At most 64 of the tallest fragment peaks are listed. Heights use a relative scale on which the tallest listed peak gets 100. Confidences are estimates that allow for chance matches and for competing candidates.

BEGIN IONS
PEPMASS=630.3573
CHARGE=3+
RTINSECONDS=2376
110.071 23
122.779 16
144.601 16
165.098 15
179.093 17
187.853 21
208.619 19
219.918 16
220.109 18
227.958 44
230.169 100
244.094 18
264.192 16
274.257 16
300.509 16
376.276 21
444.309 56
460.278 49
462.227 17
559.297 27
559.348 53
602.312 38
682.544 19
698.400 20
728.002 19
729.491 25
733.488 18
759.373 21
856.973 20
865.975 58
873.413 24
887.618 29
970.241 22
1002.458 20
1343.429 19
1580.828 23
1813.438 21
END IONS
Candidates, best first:
1. (tmt)-EAEAENEPGK(tmt)K(tmt), 0.99
Elemental formula: C73[13C]12H140N17[15N]3O27
Precursor mass error: -0.5 ppm
Matched intensity: 30%
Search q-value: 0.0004
Order not fixed by the main ion series: E1-E3, A4-E5, P8-K10
Fragment assignments: 230.169: tag ion; 444.309: y4++; 887.618: y4; 559.297: b3; 873.413: b6; 376.276: y1; 759.373: b5; 1002.458: b7

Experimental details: Taxon: Drosophila melanogaster. Sample conditions: material: embryos; time: 18-24 h after egg laying; extract: anti-HA immunoprecipitation; mixed conditions: BRWD3-HA IP and Oregon-R control IP, 3 replicates each. The sample was digested using trypsin. Tandem mass spectra were obtained on Orbitrap Fusion by means of HCD fragmentation.